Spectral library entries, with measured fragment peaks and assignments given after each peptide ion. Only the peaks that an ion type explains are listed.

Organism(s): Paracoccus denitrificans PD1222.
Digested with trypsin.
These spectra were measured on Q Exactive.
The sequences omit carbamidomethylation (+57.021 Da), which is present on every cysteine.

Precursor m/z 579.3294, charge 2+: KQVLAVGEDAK
-----
84.045	6 (immonium E-H2O)
84.082	95 (immonium K-NH3)
86.097	12 (immonium L/I)
101.072	11 (immonium Q)
101.108	12 (a1)
102.056	6 (immonium E)
129.103	100 (y1-H2O)
130.087	9 (y1-NH3)
143.118	12 (internal AV-CO)
147.113	20 (y1)
171.113	5 (internal AV)
185.165	7 (internal VL-CO)
200.139	17 (y2-H2O)
213.160	5 (internal VL)
218.150	40 (y2)
228.134	10 (internal QV)
239.150	18 (b2-H2O)
240.134	20 (b2-NH3)
257.162	11 (b2)
333.178	10 (y3)
339.203	4 (b3-NH3)
341.218	5 (internal QVL)
356.229	10 (b3)
412.256	5 (internal QVLA)
462.220	5 (y4)
469.314	4 (b4)
519.242	19 (y5)
618.310	15 (y6)
639.419	6 (b6)
689.347	24 (y7)
802.434	25 (y8)
901.500	32 (y9)
940.507	5 (b9)
1012.529	8 (y10-NH3)
1029.561	13 (y10)
-----
Certainty: 99%

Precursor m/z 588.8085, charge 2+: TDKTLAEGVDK
-----
84.082	37 (immonium K-NH3)
129.103	100 (y1-H2O)
147.113	25 (y1)
189.087	7 (a2)
217.082	9 (b2)
244.129	9 (y2-H2O)
262.140	20 (y2)
418.228	8 (y4)
446.226	6 (b4)
480.768	17 (y9++)
547.276	6 (y5)
618.310	19 (y6)
731.390	26 (y7)
832.443	42 (y8)
-----
Certainty: 99%